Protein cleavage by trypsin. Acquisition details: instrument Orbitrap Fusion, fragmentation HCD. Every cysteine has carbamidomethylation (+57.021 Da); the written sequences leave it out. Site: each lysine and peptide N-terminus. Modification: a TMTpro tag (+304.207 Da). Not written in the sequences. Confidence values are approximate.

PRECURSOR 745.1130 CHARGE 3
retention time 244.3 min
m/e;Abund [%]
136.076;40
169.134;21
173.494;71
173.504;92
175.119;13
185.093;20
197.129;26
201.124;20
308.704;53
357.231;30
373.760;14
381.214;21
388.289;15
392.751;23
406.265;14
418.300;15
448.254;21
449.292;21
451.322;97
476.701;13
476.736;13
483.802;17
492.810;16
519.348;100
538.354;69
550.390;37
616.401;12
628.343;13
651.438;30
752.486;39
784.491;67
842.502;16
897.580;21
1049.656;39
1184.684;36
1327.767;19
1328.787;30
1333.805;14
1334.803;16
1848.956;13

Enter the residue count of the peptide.
16 amino acid residues.

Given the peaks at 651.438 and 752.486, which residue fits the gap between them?
The spacing of 101.048 matches threonine (T), whose residue mass is 101.048.

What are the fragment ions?
185.093 internal-PS
201.124 internal-IS
406.265 b1
451.322 y1
519.348 b2
538.354 y2
616.401 b3
651.438 y3
752.486 y4
784.491 b5
897.580 b6
1049.656 y7
1184.684 b9

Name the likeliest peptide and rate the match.
1) TLPPAISAEPSITLSK, probability 0.99

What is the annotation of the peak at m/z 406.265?
Assignment for m/z 406.265: b1, i.e. the first residue (T), charge 1+.

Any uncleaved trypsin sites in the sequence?
The peptide contains none.

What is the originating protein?
Protein LYRIC (Mtdh, Q80WJ7), residues 508 to 523.